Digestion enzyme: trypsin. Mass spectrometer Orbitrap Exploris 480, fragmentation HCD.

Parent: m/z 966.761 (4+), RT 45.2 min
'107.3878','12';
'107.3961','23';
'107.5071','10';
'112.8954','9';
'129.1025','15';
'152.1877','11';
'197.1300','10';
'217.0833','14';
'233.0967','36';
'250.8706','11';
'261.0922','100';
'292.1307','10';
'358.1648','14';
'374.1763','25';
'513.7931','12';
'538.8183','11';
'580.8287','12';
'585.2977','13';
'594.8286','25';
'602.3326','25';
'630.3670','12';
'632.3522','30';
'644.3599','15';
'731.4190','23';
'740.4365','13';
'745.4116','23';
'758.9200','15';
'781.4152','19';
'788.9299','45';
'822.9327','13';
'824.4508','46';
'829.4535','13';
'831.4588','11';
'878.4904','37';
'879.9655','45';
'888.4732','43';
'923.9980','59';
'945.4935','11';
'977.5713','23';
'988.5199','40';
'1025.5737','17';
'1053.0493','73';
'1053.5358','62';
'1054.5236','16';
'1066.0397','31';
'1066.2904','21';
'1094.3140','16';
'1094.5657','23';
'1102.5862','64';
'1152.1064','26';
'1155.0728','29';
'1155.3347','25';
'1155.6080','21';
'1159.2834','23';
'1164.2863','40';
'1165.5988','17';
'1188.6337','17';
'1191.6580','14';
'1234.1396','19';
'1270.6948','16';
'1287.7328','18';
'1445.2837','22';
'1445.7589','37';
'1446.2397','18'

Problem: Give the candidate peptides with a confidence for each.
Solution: EMLPVYNKPVVQYVVEEAQASGLQDVVFVTNRNK, probability 99%

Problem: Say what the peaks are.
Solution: 129.1025 is y1-H2O | 197.1300 is PV internal | 233.0967 is a2 | 261.0922 is b2 | 292.1307 is QY internal | 358.1648 is VEE internal | 374.1763 is b3 | 538.8183 is y9²⁺ | 602.3326 is PVYNK internal | 632.3522 is y5 | 731.4190 is y6 | 745.4116 is y13²⁺ | 781.4152 is b13²⁺ | 788.9299 is y14²⁺ | 824.4508 is y15²⁺ | 878.4904 is y7 | 879.9655 is y16-NH3²⁺ | 888.4732 is y16²⁺ | 923.9980 is y17²⁺ | 977.5713 is y8 | 988.5199 is y18²⁺ | 1053.0493 is y19²⁺ | 1102.5862 is y20²⁺ | 1152.1064 is y21²⁺ | 1164.2863 is y31³⁺ | 1191.6580 is y10 | 1270.6948 is b11 | 1445.2837 is y26²⁺

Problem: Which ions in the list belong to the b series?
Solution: b2, b3, b11 and b13.

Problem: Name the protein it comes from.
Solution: UTP--glucose-1-phosphate uridylyltransferase (galU, A0A4P6HL27, Solidesulfovibrio carbinolicus), residues 27 to 60.